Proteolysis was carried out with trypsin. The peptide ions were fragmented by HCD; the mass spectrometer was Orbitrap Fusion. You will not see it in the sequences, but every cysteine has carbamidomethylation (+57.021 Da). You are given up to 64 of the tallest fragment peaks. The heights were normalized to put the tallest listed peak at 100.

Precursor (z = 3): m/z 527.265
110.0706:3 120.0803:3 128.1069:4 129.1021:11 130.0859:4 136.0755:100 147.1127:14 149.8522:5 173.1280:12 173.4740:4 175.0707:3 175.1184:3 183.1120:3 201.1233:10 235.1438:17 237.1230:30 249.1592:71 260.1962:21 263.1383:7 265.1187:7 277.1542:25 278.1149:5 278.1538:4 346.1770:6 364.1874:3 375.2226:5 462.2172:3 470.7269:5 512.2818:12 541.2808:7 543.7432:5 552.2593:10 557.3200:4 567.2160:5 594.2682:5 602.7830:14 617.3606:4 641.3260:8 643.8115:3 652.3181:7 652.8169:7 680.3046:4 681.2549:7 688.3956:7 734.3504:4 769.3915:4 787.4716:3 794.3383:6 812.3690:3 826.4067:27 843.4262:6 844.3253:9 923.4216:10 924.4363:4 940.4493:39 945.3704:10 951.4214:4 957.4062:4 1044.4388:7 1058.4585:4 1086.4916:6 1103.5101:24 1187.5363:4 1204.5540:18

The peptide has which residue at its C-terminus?
Lysine (K)

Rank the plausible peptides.
LYVTYNGQEHDIK [firm]

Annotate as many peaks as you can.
{"110.0706": "H immonium", "129.1021": "y1-H2O", "130.0859": "y1-NH3", "136.0755": "Y immonium", "147.1127": "y1", "173.1280": "VT-CO internal", "183.1120": "VT-H2O internal", "201.1233": "VT internal", "235.1438": "YV-CO internal", "237.1230": "TY-CO internal", "249.1592": "a2", "260.1962": "y2", "263.1383": "YV internal", "265.1187": "TY internal", "277.1542": "b2", "278.1149": "YN internal", "346.1770": "YVT-H2O internal", "364.1874": "YVT internal", "375.2226": "y3", "462.2172": "y8-NH3 2+", "470.7269": "y8 2+", "512.2818": "y4", "543.7432": "y9-NH3 2+", "552.2593": "y9 2+", "602.7830": "y10 2+", "641.3260": "y5", "643.8115": "y11-NH3 2+", "652.3181": "y11 2+", "652.8169": "y11 2+ isotope", "769.3915": "y6", "826.4067": "y7", "923.4216": "y8-NH3", "940.4493": "y8", "1086.4916": "y9-NH3", "1103.5101": "y9", "1187.5363": "b10-H2O", "1204.5540": "y10"}

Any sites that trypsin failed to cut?
No, none.

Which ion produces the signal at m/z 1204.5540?
The peak at m/z 1204.5540 is y10: the last 10 residues (TYNGQEHDIK), charge 1+.

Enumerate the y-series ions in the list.
y1, y2, y3, y4, y5, y6, y7, y8, y9, y10 and y11.